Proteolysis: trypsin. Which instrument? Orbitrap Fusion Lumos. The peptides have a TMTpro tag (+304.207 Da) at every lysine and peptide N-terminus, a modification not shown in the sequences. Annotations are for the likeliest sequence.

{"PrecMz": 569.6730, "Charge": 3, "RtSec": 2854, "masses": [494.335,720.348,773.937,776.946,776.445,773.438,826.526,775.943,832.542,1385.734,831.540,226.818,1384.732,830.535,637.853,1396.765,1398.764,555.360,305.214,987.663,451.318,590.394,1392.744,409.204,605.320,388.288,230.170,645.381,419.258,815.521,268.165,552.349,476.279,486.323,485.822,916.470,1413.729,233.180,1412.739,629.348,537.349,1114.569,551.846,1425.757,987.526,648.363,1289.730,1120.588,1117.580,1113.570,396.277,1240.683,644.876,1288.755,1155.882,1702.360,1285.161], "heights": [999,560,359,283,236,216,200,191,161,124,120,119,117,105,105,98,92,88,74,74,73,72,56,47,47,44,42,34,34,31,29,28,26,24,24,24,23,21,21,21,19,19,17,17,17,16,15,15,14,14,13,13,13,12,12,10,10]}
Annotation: y1 +K at 451.318 | y4^2 +AIR at 396.277 | y6 +PV at 987.663 | y6^2 at 494.335 | y7^2 +D at 551.846 | y9 +GE at 1288.755 | y9^2 at 644.876 | b1 +N at 419.258 | b2 +G at 476.279 | b3 +E at 605.320 | b4 +D at 720.348 | b6 +PV at 916.470 | y2-NH3 at 590.394 | y6-NH3^2 at 485.822 | internal PVA at 268.165 | internal PVAIR at 537.349 | intact tag at 305.214 | y6-NH3^2+i at 486.323
Suggested sequence: NGEDPVAIRK, 0.99
PTMs: only the fixed ones
Molecular formula: C62[13C]14H129N17[15N]4O22
Precursor mass error: -0.0 ppm
Cleavages seen: 6 of 9
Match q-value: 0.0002
Precursor neutral mass: 1705.997 Da